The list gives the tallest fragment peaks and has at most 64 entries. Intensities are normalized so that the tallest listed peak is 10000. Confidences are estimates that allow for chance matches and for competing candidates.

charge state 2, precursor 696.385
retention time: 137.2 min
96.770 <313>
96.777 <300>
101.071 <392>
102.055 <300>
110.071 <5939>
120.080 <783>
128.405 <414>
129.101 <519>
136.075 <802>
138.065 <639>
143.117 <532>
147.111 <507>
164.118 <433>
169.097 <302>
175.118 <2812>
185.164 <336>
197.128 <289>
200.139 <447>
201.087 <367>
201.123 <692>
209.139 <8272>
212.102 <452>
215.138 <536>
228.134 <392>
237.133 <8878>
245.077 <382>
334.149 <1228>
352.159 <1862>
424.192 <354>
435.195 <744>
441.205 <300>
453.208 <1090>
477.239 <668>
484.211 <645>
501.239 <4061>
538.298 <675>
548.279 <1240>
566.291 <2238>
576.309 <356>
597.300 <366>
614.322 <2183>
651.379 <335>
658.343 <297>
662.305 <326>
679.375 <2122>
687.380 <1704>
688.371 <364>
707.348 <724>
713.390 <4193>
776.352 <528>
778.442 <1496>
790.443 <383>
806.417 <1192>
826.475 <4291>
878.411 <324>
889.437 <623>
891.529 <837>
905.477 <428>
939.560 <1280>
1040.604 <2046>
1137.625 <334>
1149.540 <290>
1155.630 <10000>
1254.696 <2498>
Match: HVDTLIVIPNDR, high
Formula: C61H102N18O19
Bonds covered: 9 of 11
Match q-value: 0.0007
Observed mass: 1390.755 Da
Cleavage: one end was not made by the enzyme
Peaks accounted for: imm. H 110.07 | y1 175.12 | internal TL-H2O 197.13 | a2 209.14 | internal PN 212.10 | internal TL 215.14 | b2 237.13 | b3-H2O 334.15 | b3 352.16 | b4-H2O 435.20 | b4 453.21 | y4-NH3 484.21 | y4 501.24 | a5 538.30 | b5-H2O 548.28 | b5 566.29 | y5-NH3 597.30 | y5 614.32 | a6 651.38 | b6 679.38 | p-H2O++ 687.38 | y6 713.39 | b7 778.44 | y7 826.48 | b8 891.53 | y8 939.56 | y9 1040.60 | y10-H2O 1137.63 | y10 1155.63 | y11 1254.70

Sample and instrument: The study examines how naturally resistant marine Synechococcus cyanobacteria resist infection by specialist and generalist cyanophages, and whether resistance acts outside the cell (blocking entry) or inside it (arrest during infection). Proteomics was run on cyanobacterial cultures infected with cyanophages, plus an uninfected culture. Sample conditions: organism: Synechococcus; treatment: cyanophage infection. The sample was digested using trypsin. Note that the data were acquired on Q Exactive with HCD fragmentation.